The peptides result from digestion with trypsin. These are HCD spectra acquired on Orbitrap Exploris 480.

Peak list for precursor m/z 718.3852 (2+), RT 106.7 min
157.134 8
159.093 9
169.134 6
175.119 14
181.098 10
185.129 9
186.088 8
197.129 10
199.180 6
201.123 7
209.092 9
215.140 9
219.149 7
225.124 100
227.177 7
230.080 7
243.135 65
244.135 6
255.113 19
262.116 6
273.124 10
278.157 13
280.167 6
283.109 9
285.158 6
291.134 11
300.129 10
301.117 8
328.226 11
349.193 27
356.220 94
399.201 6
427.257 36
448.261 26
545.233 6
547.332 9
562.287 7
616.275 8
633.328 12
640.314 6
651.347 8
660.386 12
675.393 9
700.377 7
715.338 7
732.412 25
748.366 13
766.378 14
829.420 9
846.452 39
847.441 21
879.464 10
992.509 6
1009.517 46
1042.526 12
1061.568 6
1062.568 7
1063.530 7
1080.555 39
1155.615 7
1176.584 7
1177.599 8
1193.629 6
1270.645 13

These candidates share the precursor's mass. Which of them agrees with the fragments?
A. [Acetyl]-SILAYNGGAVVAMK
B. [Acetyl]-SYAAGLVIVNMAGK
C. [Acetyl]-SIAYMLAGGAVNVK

The answer is [Acetyl]-SILAYNGGAVVAMK, option A. The b and y ions that match come to 13 for A, 1 for B and 2 for C.

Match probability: 99%
Marked peaks: int. LA-CO = 157.13; int. LA = 185.13; int. GGA = 186.09; int. IL-CO = 199.18; a2 = 215.14; b2-H2O = 225.12; int. IL = 227.18; b2 = 243.14; y2 = 278.16; int. GGAV = 285.16; int. NGGA = 300.13; a3 = 328.23; y3 = 349.19; b3 = 356.22; b4 = 427.26; y4 = 448.26; y5 = 547.33; y7 = 675.39; y8 = 732.41; y9-NH3 = 829.42; y9 = 846.45; y10 = 1009.52; y11-NH3 = 1063.53; y11 = 1080.56; y12 = 1193.63
Probable second peptide in the scan: EPVFNANIDLYLDFDKNK, 3+, precursor 719.03. Ions: y5 = 651.35; y6 = 766.38; y7 = 879.46; y8 = 1042.53; y9 = 1155.62; y10 = 1270.65